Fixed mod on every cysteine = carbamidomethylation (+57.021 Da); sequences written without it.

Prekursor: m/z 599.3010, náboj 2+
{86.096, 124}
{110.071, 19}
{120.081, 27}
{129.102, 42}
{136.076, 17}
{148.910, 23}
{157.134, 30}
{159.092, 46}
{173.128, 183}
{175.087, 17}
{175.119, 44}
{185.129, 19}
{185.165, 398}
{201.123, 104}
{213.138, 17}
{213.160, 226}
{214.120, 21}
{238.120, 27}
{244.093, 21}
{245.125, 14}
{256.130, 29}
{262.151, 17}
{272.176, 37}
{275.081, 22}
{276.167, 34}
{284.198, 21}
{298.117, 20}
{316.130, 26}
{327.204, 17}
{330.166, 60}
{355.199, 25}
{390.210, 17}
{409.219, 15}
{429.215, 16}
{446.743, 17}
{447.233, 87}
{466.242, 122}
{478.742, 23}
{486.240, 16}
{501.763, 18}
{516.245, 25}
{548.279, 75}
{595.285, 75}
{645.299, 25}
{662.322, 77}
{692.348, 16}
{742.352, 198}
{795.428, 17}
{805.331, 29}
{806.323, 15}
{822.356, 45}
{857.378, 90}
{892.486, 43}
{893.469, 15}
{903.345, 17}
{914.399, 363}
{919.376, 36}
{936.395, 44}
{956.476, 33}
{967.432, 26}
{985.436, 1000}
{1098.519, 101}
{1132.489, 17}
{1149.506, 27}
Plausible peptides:
1. VLAGDFEGFSR, probability 99%
PTMs: none; Formula: C54H80N14O17; Calculated monoisotopic mass: 1196.5826 Da; Error: +4.1 ppm; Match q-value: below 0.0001; Organism: Toxoplasma gondii
Peak identities: {"985.436": "y9", "185.165": "a2", "914.399": "y8", "213.160": "b2", "742.352": "y6", "86.096": "immonium L/I", "466.242": "y4", "1098.519": "y10", "857.378": "y7", "595.285": "y5", "175.119": "y1", "157.134": "int. LA-CO", "120.081": "immonium F", "967.432": "y9-H2O", "284.198": "b3", "244.093": "int. AGD", "185.129": "int. LA", "262.151": "y2", "409.219": "y3", "245.125": "y2-NH3"}

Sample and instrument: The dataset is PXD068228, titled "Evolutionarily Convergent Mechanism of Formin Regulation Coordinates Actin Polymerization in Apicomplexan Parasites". Species: Toxoplasma gondii ME49. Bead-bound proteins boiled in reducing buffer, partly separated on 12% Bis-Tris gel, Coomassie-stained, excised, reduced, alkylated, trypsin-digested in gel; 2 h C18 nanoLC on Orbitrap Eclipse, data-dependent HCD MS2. Recorded for this sample: strain: ME49; extract: in-gel tryptic digest. The sample was digested using trypsin. The instrument used was Orbitrap Eclipse.